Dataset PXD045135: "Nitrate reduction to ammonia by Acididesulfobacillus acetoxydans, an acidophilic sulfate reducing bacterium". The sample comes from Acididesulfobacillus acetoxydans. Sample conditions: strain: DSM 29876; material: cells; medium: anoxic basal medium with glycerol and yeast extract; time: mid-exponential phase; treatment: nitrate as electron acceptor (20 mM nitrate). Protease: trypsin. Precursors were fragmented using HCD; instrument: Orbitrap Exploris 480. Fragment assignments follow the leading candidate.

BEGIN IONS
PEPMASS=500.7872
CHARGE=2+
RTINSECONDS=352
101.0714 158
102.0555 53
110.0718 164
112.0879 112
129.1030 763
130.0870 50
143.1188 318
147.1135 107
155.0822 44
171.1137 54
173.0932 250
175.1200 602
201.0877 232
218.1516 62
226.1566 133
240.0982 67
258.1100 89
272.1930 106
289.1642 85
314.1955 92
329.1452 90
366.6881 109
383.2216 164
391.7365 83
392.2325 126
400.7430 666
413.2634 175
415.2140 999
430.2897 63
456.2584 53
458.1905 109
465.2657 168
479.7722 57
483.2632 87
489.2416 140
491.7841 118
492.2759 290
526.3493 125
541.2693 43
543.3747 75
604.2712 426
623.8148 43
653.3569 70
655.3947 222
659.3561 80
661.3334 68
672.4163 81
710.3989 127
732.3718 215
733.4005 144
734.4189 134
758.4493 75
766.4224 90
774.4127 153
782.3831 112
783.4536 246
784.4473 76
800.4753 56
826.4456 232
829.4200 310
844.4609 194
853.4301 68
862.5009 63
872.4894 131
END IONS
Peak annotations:
101.07	Imm-Q
102.06	Imm-E
112.09	Imm-R-NH3
173.09	a2
175.12	y1
201.09	b2
272.19	y4 2+
314.20	y2-NH3
329.15	b3
391.74	y6-H2O 2+
392.23	y6-NH3 2+
400.74	y6 2+
413.26	y3-NH3
430.29	y3
456.26	y7-H2O 2+
458.19	b4
465.27	y7 2+
492.28	p-NH3 2+
526.35	y4-NH3
543.37	y4
655.39	y5-NH3
672.42	y5
783.45	y6-NH3
800.48	y6
826.45	b7
Candidate: AEQEIVRR
Confidence in the match: 0.90
Could also be: none
PTMs: none
Molecular formula: C41H73N15O14
Monoisotopic mass: 999.5461 Da
Mass error: +13.7 ppm
Explained intensity: 42%
Backbone bonds with an ion: 6 of 7
Source protein: Undecaprenyldiphospho-muramoylpentapeptide beta-N-acetylglucosaminyltransferase (DEACI_0885, A0A8S0VVY9)
Observed mass: 999.560 Da
Order not fixed by the main ion series: V6-R7
Further peaks fit a co-eluting peptide: GIPKDAENR/2 at m/z 500.27, with b2 171.11, y2 289.16, y4 489.24, y5 604.27, y6 732.37, y7 829.42